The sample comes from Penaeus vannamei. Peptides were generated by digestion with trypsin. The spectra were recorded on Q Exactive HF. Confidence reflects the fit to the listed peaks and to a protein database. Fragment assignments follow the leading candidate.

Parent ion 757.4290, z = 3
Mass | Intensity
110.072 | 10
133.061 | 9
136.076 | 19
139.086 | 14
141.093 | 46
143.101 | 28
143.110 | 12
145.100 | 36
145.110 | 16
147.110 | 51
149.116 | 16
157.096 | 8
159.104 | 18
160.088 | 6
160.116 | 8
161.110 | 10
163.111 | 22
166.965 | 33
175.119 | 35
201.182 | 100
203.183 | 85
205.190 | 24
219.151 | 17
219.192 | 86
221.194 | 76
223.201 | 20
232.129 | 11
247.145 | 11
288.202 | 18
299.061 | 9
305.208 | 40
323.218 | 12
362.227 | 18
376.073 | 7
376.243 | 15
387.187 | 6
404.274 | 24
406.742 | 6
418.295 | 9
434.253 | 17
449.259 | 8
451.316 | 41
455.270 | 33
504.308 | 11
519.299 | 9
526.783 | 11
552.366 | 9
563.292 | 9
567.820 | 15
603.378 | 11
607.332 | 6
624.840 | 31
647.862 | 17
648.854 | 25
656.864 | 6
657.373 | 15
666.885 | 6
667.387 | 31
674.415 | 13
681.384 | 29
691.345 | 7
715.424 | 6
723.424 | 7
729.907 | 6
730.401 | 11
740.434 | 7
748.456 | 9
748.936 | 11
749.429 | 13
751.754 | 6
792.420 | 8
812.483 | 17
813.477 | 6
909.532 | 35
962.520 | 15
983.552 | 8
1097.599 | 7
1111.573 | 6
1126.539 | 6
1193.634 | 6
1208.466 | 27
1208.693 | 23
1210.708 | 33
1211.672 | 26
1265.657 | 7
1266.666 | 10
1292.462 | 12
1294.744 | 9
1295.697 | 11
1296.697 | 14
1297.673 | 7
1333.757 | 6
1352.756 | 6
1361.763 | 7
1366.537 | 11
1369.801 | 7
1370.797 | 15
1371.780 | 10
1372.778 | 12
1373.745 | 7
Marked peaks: 451.316 y1+ +K[iTRAQ8plex], 552.366 y2+ +T, 715.424 y3+ +Y, 812.483 y4+ +P, 406.742 y4++, 909.532 y5+ +P, 455.270 y5++, 434.253 b1+ +[iTRAQ8plex]-E, 567.820 b4++ +H[Oxidation]K[iTRAQ8plex]D, 624.840 b5++ +N, 1361.763 b6+ +L, 681.384 b6++, 729.907 b7++ +P, 1333.757 a6+, 751.754 precursor-NH3+++, 110.072 H immonium, 136.076 Y immonium
Putative peptide: [iTRAQ8plex]-EH[Oxidation]K[iTRAQ8plex]DNLPPYTK[iTRAQ8plex] - leaning, 75%
Measured neutral mass: 2269.265 Da